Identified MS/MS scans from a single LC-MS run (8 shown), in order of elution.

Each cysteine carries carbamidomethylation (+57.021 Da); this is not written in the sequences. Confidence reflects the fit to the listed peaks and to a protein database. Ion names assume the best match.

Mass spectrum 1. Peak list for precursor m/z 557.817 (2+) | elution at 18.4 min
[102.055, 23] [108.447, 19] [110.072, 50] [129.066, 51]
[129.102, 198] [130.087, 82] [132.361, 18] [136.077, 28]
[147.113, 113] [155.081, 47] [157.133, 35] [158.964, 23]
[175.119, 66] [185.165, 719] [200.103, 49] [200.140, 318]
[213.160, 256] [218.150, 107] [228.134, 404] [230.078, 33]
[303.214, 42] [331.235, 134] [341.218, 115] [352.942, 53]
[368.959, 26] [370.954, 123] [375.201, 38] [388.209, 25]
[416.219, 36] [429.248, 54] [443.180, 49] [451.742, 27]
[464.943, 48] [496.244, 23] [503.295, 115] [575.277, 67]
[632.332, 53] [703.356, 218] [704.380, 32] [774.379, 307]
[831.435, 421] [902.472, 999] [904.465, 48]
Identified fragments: y9 (902.472), a2 (185.165), y8 (831.435), b2 (213.160), y1-H2O (129.102), b4 (341.218), y4 (503.295), y1 (147.113), y1-NH3 (130.087), y5 (632.332), int(AG) (129.066), int(AGA) (200.103), y2 (303.214), y8^2+ (416.219), y9^2+ (451.742), E immonium (102.055)
Peptide matches:
  VIAGAAEAERK - 99%
Calculated mass: 1113.6142 Da
Explained intensity: 58%
Residues the ladder does not order: V1-I2, A8-E9

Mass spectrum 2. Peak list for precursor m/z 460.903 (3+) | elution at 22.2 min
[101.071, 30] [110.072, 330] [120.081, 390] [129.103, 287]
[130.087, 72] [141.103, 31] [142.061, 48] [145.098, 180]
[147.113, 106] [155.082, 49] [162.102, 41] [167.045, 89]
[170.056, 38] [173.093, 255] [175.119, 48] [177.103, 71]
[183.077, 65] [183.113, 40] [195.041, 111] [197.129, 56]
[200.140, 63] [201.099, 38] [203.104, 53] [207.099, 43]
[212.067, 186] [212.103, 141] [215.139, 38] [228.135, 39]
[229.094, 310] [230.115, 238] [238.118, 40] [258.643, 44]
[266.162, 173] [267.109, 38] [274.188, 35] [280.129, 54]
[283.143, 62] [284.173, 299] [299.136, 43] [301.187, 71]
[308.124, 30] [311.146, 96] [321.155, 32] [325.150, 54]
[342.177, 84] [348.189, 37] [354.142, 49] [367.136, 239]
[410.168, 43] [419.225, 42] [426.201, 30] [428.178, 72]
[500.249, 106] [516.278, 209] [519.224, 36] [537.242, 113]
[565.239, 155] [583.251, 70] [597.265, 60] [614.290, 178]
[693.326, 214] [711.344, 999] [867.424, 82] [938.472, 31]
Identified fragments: y6 (711.344), H immonium (110.072), b2 (229.094), y2 (284.173), y1-H2O (129.103), int(TA) (173.093), int(TAG) (230.115), b2-NH3 (212.067), int(TA-CO) (145.098), y5 (614.290), y2-H2O (266.162), int(PNSEH) (565.239), int(PN) (212.103), y1 (147.113), y4 (500.249), b3 (342.177), int(PNSE) (428.178), y1-NH3 (130.087), int(NI-CO) (200.140), y5-NH3 (597.265), int(VP) (197.129), b3-NH3 (325.150), int(SEH) (354.142), int(TA-H2O) (155.082), y5-NH3^2+ (299.136), int(NI) (228.135), int(EH) (267.109), a2 (201.099), int(IT) (215.139), y9 (938.472), b4-NH3 (426.201)
Peptide matches:
  NNITAGVPNSEHK - 99%
Calculated mass: 1379.6793 Da
Explained intensity: 64%
Residues the ladder does not order: A5-V7, S10-E11

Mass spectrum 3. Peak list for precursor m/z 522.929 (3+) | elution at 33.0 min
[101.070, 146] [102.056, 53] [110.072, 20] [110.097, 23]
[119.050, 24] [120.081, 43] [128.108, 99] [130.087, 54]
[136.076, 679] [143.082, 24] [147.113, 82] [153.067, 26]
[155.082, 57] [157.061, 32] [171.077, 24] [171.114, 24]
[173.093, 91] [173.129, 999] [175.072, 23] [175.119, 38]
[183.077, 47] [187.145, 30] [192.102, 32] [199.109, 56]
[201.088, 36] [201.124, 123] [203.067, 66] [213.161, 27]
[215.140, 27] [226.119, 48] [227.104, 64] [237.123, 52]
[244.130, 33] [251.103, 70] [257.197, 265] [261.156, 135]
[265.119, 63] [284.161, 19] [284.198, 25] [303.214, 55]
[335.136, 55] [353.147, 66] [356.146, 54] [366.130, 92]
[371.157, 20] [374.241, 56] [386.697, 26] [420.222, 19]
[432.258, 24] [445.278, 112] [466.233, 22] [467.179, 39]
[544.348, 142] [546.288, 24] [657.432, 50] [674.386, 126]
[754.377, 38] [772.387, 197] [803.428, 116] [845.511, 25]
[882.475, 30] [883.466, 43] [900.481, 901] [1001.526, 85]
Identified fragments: a2 (173.129), y7 (900.481), Y immonium (136.076), y5 (674.386), b2 (201.124), y6 (803.428), int(SDY) (366.130), y8 (1001.526), y1 (147.113), int(SD) (203.067), int(PE) (227.104), int(YT) (265.119), int(TP) (199.109), y2 (303.214), y1-NH3 (130.087), int(PEE) (356.146), E immonium (102.056), int(YT-CO) (237.123), int(SDYT) (467.179), int(PEEIER) (754.377), y7-H2O (882.475), int(TP-CO) (171.114), y3 (432.258), int(SD-CO) (175.072)
Peptide matches:
  TVSDYTPEEIERK - 99%
Calculated mass: 1565.7573 Da
Explained intensity: 63%
Residues the ladder does not order: T1-V2, S3-Y5, E9-I10
Likely interfering peptide: EASTIVAINK (2+, m/z 523.30): b2 (201.088), y2 (261.156), y3 (374.241), y4 (445.278), y5 (544.348), y6 (657.432), y8 (845.511)

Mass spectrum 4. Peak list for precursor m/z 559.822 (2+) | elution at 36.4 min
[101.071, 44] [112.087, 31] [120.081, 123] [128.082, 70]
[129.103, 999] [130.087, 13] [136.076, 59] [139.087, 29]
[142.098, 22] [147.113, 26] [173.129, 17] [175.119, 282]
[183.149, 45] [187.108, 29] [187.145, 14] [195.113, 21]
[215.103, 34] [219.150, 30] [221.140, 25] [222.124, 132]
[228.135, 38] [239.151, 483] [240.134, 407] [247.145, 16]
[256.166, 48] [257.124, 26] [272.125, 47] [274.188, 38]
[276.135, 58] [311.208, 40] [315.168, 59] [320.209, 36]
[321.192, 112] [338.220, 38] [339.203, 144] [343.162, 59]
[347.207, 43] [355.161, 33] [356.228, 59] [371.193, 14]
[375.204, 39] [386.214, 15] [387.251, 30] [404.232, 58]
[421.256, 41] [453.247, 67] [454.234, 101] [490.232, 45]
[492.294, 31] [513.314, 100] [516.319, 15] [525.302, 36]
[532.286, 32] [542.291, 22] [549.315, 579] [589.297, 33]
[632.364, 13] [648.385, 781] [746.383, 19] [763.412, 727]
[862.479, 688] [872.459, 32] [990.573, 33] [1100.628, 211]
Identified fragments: y6 (648.385), y7 (763.412), y8 (862.479), y5 (549.315), b2-H2O (239.151), b2-NH3 (240.134), y1 (175.119), b3-NH3 (339.203), F immonium (120.081), b4-NH3 (454.234), b4-H2O (453.247), int(DVGA) (343.162), b3 (356.228), y3-NH3 (404.232), int(GAF) (276.135), int(DVG) (272.125), a1 (101.071), y3 (421.256), int(VGAF) (375.204), int(VGA) (228.135), y2 (274.188), b3-H2O (338.220), int(VD) (215.103), y9 (990.573), y5-NH3 (532.286), y4 (492.294), R-NH3 immonium (112.087), int(FV-CO) (219.150), int(VD-CO) (187.108), y7-NH3 (746.383), int(FV) (247.145), int(VDVG) (371.193)
Peptide matches:
  QKVDVGAFVR - 99%
Calculated mass: 1117.6244 Da
Explained intensity: 68%
Residues the ladder does not order: none

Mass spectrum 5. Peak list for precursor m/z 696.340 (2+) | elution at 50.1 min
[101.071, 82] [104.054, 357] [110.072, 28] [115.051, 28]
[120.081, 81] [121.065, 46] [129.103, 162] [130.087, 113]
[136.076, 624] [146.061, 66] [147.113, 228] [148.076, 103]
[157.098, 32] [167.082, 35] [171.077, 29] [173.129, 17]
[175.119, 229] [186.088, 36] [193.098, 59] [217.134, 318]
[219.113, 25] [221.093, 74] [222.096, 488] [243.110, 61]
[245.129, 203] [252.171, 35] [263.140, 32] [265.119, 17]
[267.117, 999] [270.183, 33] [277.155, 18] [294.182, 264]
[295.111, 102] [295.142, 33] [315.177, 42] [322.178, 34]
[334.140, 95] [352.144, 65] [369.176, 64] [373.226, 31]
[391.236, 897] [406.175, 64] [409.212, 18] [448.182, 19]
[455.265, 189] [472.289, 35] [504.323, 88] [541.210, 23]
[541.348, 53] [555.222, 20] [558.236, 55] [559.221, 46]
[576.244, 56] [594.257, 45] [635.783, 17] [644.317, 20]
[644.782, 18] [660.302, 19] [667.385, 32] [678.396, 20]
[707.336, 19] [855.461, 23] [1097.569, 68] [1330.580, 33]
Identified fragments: a2 (267.117), y3 (391.236), Y immonium (136.076), M immonium (104.054), int(PF-CO) (217.134), y2 (294.182), y1 (147.113), int(PF) (245.129), y1-H2O (129.103), y1-NH3 (130.087), b2 (295.111), y4 (504.323), Q immonium (101.071), F immonium (120.081), int(YG) (221.093), y10 (1097.569), int(YGGQ) (406.175), int(GGQ) (243.110), int(YG-CO) (193.098), int(GQ) (186.088), y5 (667.385), y3-H2O (373.226), int(GG) (115.051), y7 (855.461), y2-NH3 (277.155), int(TY) (265.119)
Peptide matches:
  MYGGQSTYIPFK - 99%
Calculated mass: 1390.6591 Da
Explained intensity: 69%
Residues the ladder does not order: M1-Y2, G3-Q5, S6-T7

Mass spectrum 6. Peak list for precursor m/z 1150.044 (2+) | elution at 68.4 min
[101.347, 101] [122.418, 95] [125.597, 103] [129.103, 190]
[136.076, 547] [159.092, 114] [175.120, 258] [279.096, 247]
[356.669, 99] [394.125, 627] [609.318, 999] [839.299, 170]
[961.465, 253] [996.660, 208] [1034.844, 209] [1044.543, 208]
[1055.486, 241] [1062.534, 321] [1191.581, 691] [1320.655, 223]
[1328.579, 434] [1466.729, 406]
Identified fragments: y11 (1191.581), b3 (394.125), Y immonium (136.076), y13 (1466.729), y10 (1062.534), y1 (175.120), b2 (279.096), y10-H2O (1044.543)
Peptide matches:
  YDDYLYFKETLEEAGSLSR - 90%
Calculated mass: 2298.0692 Da
Explained intensity: 49%
Residues the ladder does not order: Y1-D2, Y4-Y6, F7-K8, T10-S18

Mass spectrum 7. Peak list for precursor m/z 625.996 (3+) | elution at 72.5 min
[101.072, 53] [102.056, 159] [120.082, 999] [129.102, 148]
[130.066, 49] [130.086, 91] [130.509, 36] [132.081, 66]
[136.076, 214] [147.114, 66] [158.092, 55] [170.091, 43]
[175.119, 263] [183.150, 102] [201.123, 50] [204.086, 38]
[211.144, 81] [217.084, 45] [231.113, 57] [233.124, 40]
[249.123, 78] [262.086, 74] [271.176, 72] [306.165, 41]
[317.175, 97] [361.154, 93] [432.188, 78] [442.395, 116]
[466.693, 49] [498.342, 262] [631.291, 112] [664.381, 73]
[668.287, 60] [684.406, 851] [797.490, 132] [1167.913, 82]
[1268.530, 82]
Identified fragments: F immonium (120.082), y6 (684.406), y1 (175.119), y4 (498.342), E immonium (102.056), y7 (797.490), b6 (631.291), int(PI-CO) (183.150), b3 (361.154), int(PI) (211.144), b4 (432.188), b2 (262.086), y2-NH3 (271.176), y1-NH3 (158.092), Q immonium (101.072)
Peptide matches:
  NM[Oxidation]VAQAVSDFLGEPIIR - 99%
Calculated mass: 1874.9560 Da
Explained intensity: 68%
Residues the ladder does not order: N1-M2, Q5-A6, V7-F10, G12-E13, P14-I16

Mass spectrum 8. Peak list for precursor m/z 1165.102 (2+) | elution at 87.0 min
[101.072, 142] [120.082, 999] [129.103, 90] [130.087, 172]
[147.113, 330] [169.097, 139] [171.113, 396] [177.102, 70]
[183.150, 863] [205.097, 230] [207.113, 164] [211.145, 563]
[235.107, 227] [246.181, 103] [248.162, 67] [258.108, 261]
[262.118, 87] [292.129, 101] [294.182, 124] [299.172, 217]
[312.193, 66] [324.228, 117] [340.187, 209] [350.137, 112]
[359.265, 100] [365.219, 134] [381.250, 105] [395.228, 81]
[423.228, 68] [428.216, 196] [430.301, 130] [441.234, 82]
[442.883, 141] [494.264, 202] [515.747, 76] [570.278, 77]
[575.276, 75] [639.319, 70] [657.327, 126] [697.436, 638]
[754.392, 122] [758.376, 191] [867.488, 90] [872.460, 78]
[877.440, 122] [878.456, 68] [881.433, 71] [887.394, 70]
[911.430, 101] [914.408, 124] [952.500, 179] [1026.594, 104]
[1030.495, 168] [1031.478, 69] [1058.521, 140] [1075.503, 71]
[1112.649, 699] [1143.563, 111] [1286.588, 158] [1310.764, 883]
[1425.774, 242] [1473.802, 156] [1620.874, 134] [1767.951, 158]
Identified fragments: F immonium (120.082), y7 (697.436), b2 (205.097), y16 (1767.951), y14 (1473.802), y15 (1620.874), y10 (1026.594), a2 (177.102)
Peptide matches:
  FGEEVFFAVNYITDPVVIGGR - 90%
Calculated mass: 2328.1790 Da
Explained intensity: 20%
Residues the ladder does not order: F1-G2, E3-V5, A8-Y11, I12-D14, P15-R21

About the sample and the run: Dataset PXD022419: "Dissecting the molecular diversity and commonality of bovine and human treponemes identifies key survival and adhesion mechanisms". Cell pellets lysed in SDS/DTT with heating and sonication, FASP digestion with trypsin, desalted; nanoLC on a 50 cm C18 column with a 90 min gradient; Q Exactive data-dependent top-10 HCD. Recorded for this sample: material: cell pellet. The proteins had been digested by trypsin. These spectra were measured on Q Exactive.